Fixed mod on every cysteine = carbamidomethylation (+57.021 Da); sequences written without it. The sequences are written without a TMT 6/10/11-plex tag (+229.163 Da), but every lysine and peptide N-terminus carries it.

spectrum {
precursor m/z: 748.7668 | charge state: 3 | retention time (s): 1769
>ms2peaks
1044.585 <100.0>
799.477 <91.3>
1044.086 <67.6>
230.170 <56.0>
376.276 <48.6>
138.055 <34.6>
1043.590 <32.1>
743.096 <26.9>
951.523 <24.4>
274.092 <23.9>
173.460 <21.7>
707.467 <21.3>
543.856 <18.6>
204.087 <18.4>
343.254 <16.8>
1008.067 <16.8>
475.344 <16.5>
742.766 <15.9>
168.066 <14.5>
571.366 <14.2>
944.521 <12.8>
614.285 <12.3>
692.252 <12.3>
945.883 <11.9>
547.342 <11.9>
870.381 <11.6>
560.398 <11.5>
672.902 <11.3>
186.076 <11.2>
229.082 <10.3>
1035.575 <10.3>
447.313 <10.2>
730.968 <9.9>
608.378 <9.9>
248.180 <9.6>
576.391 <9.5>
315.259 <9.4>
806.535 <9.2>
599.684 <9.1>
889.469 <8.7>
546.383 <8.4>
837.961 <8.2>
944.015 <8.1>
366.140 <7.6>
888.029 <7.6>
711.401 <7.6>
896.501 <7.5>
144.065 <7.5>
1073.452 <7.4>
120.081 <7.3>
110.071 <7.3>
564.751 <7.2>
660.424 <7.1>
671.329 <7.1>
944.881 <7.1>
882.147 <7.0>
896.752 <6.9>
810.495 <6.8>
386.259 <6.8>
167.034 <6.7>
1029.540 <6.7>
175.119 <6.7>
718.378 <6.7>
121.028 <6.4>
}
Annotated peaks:
| m/z | ion |
|---|---|
| 376.276 | y1 +K |
| 608.378 | y6++ |
| 672.902 | y7++ +E |
| 837.961 | y10++ +NSE |
| 951.523 | y12++ +NL |
| 343.254 | b1 +I |
| 1029.540 | b7 |
| 315.259 | a1 |
| 742.766 | precursor-H2O+++ |
| 743.096 | precursor-NH3+++ |
| 120.081 | imm. F |
| 230.170 | cleaved tag |
Top hit: INLNSEEEALFKK with a sodium ion in place of a proton (+21.982 Da) (unlocalised)
Conf.: 40%
Could also be: none close

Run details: Sample origin: Homo sapiens. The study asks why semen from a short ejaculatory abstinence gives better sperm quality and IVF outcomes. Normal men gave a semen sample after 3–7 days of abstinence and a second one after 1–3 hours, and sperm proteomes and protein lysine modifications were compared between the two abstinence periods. Recorded for this sample: material: sperm from semen; clinical group: normal. Digestion was done with trypsin. Mass spectrometer Orbitrap Fusion, fragmentation HCD.